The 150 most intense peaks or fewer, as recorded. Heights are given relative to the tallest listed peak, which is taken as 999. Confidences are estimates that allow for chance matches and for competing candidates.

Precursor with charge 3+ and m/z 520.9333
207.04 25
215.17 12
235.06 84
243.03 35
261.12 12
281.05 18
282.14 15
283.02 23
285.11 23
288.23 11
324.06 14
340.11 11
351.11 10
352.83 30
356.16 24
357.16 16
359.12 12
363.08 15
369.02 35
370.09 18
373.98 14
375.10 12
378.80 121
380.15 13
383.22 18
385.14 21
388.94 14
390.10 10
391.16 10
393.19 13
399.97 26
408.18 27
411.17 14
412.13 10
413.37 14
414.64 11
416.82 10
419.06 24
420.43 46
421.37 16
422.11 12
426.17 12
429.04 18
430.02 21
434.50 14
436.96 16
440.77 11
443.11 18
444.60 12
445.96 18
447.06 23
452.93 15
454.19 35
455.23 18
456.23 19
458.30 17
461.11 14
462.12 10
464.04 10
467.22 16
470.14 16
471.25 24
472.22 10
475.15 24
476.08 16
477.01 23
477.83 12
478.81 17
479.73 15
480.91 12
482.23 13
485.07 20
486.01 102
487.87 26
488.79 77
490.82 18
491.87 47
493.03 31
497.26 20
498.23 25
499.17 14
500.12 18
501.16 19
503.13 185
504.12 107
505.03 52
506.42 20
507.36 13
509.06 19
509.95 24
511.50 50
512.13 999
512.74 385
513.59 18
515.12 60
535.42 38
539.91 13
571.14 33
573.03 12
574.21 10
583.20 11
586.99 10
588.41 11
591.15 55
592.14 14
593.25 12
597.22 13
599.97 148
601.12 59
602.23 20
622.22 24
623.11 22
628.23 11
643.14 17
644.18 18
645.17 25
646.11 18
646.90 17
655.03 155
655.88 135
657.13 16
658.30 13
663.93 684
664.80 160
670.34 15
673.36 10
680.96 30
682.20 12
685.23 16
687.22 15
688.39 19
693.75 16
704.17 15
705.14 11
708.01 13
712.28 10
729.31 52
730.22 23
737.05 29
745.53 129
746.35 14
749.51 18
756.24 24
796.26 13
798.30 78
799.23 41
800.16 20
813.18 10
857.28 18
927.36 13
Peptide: AM[+31.9898]QEVLQQFAHVK
Conf.: high
Molecular formula: C68H109N19O21S
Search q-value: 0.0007
Neutral mass: 1559.778 Da
Fragment ions: 207.04 a2, 235.06 b2, 454.19 y4, 486.01 y8 2+, 535.42 y9 2+, 591.15 b5, 592.14 b5 13C, 599.97 y10 2+, 655.03 y11-H2O 2+, 663.93 y11 2+, 729.31 y6, 730.22 y6 13C, 745.53 y12 2+

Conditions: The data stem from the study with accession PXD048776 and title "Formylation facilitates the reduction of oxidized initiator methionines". The biological material was derived from Escherichia coli. Sample conditions: method: C18 nanoLC, Orbitrap Fusion Lumos, positive mode, DDA CID. Enzymatic digestion was performed using trypsin. MS2 fragmentation method: CID. Expect fragment mass errors of up to 0.5 m/z.